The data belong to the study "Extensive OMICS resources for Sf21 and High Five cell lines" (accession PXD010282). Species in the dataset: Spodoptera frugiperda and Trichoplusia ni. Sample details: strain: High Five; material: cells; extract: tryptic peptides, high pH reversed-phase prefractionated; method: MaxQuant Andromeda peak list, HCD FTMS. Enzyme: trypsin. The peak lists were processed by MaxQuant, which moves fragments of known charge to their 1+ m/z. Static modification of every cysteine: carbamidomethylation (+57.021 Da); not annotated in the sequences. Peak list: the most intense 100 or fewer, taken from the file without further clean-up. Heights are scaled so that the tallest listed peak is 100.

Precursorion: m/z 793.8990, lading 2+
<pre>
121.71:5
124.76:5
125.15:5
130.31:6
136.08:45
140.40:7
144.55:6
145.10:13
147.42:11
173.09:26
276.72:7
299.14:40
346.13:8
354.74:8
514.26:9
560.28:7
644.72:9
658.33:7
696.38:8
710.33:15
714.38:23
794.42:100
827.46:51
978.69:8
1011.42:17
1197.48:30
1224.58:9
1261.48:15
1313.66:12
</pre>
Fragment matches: y7 827.46, b2 173.09, y6 714.38, a2 145.10, y11 1313.66, y6-H2O 696.38
Candidate sequences: {"TATDEEILTVHTEK": "90%"}
Calculated monoisotopic mass: 1585.7835 Da; Backbone bonds with an ion: 4 of 13; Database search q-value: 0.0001; Neutral mass: 1585.783 Da